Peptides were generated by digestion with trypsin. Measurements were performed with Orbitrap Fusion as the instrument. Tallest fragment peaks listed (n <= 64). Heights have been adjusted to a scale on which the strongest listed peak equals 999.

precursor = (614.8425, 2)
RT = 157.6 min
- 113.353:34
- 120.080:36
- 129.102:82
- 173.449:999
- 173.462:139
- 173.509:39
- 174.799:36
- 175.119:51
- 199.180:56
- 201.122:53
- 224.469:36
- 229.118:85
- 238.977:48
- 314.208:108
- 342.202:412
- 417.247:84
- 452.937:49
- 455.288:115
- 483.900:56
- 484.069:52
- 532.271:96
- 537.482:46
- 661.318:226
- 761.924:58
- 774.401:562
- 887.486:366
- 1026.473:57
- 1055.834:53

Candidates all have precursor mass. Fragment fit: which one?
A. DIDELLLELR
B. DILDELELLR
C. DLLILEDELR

C = DLLILEDELR. How many b and y ions match? 3 for A, 4 for B and 9 for C.

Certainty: 99%
Ions assigned: 175.119 -> y1+, 417.247 -> y3+, 532.271 -> y4+, 661.318 -> y5+, 774.401 -> y6+, 887.486 -> y7+, 229.118 -> b2+, 342.202 -> b3+, 455.288 -> b4+, 201.122 -> a2+, 314.208 -> a3+